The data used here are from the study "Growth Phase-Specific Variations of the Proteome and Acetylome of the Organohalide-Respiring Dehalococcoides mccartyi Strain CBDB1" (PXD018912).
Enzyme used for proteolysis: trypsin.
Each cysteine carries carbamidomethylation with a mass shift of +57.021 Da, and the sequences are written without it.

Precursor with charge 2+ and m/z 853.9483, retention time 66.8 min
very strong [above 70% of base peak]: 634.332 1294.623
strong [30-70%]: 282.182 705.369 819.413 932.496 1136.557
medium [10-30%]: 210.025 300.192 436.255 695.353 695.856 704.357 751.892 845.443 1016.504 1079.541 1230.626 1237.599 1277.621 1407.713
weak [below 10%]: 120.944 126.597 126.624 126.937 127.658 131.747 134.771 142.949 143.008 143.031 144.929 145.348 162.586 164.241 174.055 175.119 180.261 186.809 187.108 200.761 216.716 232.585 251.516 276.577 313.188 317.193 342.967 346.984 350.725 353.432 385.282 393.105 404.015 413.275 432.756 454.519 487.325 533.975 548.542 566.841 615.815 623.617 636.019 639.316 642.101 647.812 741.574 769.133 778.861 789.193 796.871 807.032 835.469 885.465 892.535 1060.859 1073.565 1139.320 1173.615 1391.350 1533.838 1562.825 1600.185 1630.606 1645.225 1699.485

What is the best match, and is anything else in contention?
1. VSIIGTGM(+15.99)LNAPGYAAR 0.99

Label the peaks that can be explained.
634.332 is y6+; 1294.623 is y13+; 282.182 is b3-H2O+; 1136.557 is y11+; 705.369 is y7+; 932.496 is y9+; 819.413 is y8+; 704.357 is y14++; 1230.626 is y13-CH4SO+; 1237.599 is y12+; 300.192 is b3+; 845.443 is precursor-NH3++; 1407.713 is y14+; 695.856 is y14-H2O++ iso1; 695.353 is y14-H2O++; 1079.541 is y10+; 751.892 is y15-H2O++; 187.108 is b2+; 317.193 is y3+; 615.815 is y13-CH4SO++; 413.275 is b4+; 1073.565 is b11+; 647.812 is y13++; 385.282 is a4+; 175.119 is y1+

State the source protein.
Aspartokinase (metL, A0A916P092), residues 342 to 358.

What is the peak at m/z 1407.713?
m/z 1407.713 is assigned as y14+, that is, the last 14 residues (IGTGMLNAPGYAAR), charge 1+.